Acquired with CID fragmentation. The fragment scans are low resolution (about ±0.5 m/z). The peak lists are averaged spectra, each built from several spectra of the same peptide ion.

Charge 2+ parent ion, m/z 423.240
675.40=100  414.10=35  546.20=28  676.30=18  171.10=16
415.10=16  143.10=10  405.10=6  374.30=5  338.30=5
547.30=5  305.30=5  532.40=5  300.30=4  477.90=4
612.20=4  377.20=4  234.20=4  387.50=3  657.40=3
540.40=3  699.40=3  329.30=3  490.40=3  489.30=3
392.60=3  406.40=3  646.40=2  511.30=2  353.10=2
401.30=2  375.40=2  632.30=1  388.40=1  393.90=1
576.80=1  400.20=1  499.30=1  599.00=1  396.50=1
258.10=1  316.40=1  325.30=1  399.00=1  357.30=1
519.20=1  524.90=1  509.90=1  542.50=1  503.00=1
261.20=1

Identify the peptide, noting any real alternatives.
AVEGALASK (confidence 99%)

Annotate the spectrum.
143.10	a2
171.10	b2
234.20	y2
300.30	b3
305.30	y3
338.30	y7^2+
414.10	precursor-H2O^2+
489.30	y5
546.20	y6
547.30	y6 isotope
657.40	y7-H2O
675.40	y7
676.30	y7 isotope
699.40	b8

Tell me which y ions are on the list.
y2, y3, y5, y6 and y7.